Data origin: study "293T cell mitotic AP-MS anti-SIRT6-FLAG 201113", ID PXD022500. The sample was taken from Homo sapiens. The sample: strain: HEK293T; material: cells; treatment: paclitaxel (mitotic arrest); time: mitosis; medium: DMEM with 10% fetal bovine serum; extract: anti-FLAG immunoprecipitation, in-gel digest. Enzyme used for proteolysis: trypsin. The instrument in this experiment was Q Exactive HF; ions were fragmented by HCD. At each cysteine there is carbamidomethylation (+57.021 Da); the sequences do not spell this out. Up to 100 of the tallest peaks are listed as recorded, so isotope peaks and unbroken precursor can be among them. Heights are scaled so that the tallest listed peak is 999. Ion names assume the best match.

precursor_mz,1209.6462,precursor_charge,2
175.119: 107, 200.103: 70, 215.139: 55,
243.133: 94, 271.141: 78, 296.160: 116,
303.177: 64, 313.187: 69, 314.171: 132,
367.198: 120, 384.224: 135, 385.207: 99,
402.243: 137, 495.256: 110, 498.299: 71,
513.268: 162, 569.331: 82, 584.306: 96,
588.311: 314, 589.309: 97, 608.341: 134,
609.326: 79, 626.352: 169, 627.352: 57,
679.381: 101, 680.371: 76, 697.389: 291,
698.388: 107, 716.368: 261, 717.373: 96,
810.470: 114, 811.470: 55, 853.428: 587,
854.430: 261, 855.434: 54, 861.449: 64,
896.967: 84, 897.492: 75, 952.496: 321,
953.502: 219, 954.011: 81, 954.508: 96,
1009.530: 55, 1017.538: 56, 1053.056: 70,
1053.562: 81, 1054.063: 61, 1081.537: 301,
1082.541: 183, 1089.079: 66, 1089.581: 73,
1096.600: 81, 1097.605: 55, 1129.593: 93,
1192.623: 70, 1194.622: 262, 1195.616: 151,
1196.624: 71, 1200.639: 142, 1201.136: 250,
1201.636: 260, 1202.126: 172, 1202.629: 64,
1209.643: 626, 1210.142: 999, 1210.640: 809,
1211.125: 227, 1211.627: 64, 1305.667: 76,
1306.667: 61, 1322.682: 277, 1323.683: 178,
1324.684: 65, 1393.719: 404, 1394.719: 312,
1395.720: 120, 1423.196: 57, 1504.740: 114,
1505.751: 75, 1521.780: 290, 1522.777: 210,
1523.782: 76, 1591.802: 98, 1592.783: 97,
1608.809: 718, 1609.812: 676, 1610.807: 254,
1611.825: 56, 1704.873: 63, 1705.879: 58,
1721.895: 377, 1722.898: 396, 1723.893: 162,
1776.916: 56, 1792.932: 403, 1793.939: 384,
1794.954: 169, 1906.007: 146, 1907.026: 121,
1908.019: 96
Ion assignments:
m/z 175.119: y(1) +R
m/z 303.177: y(2) +Q
m/z 402.243: y(3) +V
m/z 588.311: y(5) +GE
m/z 716.368: y(6) +Q
m/z 853.428: y(7) +H
m/z 952.496: y(8) +V
m/z 1081.537: y(9) +E
m/z 1194.622: y(10) +L
m/z 1322.682: y(11) +Q
m/z 1393.719: y(12) +A
m/z 1521.780: y(13) +Q
m/z 1608.809: y(14) +S
m/z 1721.895: y(15) +L
m/z 861.449: y(15)++
m/z 1792.932: y(16) +A
m/z 896.967: y(16)++
m/z 1906.007: y(17) +L
m/z 1017.538: y(18)++ +Q
m/z 1053.056: y(19)++ +A
m/z 243.133: b(2) +EL
m/z 314.171: b(3) +A
m/z 385.207: b(4) +A
m/z 513.268: b(5) +Q
m/z 626.352: b(6) +L
m/z 697.389: b(7) +A
m/z 810.470: b(8) +L
m/z 1096.600: b(11) +SQA
m/z 1305.667: y(11)-NH3
m/z 1504.740: y(13)-NH3
m/z 1704.873: y(15)-NH3
m/z 296.160: b(3)-H2O
m/z 367.198: b(4)-H2O
m/z 495.256: b(5)-H2O
m/z 608.341: b(6)-H2O
m/z 609.326: b(6)-NH3
m/z 679.381: b(7)-H2O
m/z 215.139: a(2)
m/z 1200.639: precursor-H2O++
m/z 1201.136: precursor-NH3++
m/z 1209.643: precursor++
m/z 200.103: int AQ
m/z 271.141: int AAQ
m/z 313.187: int AQL
m/z 384.224: int LAAQ
m/z 589.309: y(5) iso1
m/z 627.352: b(6) iso1
m/z 698.388: b(7) iso1
m/z 717.373: y(6) iso1
m/z 811.470: b(8) iso1
m/z 854.430: y(7) iso1
m/z 855.434: y(7) iso2
m/z 953.502: y(8) iso1
m/z 954.508: y(8) iso2
m/z 1053.562: y(19)++ iso1
m/z 1054.063: y(19)++ iso2
m/z 1082.541: y(9) iso1
m/z 1097.605: b(11) iso1
m/z 1195.616: y(10) iso1
m/z 1196.624: y(10) iso2
m/z 1201.636: precursor-NH3++ iso1
m/z 1210.142: precursor++ iso1
m/z 1210.640: precursor++ iso2
m/z 1306.667: y(11)-NH3 iso1
m/z 1323.683: y(11) iso1
m/z 1324.684: y(11) iso2
m/z 1394.719: y(12) iso1
m/z 1395.720: y(12) iso2
m/z 1505.751: y(13)-NH3 iso1
m/z 1522.777: y(13) iso1
m/z 1523.782: y(13) iso2
m/z 1609.812: y(14) iso1
m/z 1610.807: y(14) iso2
m/z 1705.879: y(15)-NH3 iso1
m/z 1722.898: y(15) iso1
m/z 1723.893: y(15) iso2
m/z 1793.939: y(16) iso1
m/z 1794.954: y(16) iso2
m/z 1907.026: y(17) iso1
m/z 1908.019: y(17) iso2
Sequence: ELAAQLALSQAQLEVHQGEVQR [almost certain]
Formula: C103H172N32O35; Calculated mass: 2417.2663 Da; Matched intensity: 90%; Bonds covered: 19 of 21; From protein: FYVE and coiled-coil domain-containing protein 1 (FYCO1, Q9BQS8); Species: Homo sapiens; Neutral mass: 2417.278 Da; Order not fixed by the main ion series: E1-L2, G18-E19